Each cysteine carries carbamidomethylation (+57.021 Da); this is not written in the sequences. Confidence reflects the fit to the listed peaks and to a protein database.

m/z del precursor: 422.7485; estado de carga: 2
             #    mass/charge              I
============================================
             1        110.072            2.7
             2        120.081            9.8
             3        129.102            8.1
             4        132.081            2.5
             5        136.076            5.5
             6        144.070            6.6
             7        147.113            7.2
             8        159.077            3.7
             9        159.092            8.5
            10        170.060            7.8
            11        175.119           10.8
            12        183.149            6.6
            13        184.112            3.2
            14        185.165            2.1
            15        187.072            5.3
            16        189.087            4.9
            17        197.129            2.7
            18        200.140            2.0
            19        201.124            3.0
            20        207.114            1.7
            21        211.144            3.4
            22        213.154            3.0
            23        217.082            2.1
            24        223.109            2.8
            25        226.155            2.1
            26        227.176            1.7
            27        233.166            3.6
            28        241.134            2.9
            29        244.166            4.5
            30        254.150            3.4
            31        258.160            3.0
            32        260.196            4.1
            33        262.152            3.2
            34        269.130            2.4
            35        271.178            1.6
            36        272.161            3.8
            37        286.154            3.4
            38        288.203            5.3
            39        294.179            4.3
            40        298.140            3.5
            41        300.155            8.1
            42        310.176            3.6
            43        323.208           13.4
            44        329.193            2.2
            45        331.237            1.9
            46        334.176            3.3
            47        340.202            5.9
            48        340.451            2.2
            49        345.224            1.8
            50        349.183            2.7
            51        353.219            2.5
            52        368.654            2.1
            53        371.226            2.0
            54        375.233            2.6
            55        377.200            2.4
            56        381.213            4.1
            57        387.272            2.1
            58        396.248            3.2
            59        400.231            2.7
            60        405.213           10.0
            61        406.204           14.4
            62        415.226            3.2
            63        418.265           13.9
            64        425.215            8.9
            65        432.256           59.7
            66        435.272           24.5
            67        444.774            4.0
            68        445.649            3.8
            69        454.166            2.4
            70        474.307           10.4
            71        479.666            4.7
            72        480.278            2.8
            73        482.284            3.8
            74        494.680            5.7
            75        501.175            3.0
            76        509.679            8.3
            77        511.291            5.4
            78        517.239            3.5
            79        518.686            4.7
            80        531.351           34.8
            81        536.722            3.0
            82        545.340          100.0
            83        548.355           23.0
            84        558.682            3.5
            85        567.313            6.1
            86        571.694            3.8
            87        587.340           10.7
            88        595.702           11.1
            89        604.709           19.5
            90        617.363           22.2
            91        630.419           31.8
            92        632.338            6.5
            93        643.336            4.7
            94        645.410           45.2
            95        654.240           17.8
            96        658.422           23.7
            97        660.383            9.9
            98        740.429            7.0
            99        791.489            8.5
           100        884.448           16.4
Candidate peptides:
1. DAILGSLR: 98%
Modifications: none
Theoretical neutral mass: 843.4814 Da
Precursor mass error: +1.2 ppm
Measured neutral mass: 843.482 Da
Fragment assignments: {"545.340": "y(5)", "432.256": "y(4)", "658.422": "y(6)", "175.119": "y(1)", "300.155": "b(3)", "288.203": "y(2)", "187.072": "b(2)", "272.161": "a(3)", "159.077": "a(2)", "415.226": "y(4)-NH3", "375.233": "y(3)", "371.226": "int(ILGS)", "271.178": "y(2)-NH3"}

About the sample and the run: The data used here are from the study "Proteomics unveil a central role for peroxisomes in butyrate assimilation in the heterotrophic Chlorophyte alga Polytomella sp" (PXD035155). This sample is of Polytomella sp. SAG 198.80 origin. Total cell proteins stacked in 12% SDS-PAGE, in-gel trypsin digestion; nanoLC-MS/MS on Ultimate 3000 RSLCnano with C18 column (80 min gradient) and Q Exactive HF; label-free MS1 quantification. Cleavage enzyme: trypsin. Spectra were acquired on Q Exactive HF.